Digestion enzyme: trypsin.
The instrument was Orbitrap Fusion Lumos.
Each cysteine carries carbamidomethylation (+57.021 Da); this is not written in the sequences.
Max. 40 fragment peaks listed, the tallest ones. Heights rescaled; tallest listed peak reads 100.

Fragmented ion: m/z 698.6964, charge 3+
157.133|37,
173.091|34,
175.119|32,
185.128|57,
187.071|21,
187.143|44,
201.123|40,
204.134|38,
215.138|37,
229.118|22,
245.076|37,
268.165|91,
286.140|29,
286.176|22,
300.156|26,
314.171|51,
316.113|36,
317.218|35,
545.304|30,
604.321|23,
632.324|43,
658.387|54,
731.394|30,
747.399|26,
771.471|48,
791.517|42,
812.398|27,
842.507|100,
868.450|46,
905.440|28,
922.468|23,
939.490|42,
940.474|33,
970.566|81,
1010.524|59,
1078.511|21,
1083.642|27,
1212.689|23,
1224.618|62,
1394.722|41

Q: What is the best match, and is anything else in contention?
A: ATLADEVGIDVAAHVAEDLGK
Confidence: confident

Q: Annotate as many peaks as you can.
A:
204.134	y2
317.218	y3
632.324	y6
731.394	y7
868.450	y8
939.490	y9
1010.524	y10
1224.618	y12
1394.722	y14
747.399	y15(2+)
173.091	b2
286.176	b3
922.468	y9-NH3
268.165	b3-H2O
286.140	int(EVG)
300.156	int(LAD)
316.113	int(ADE)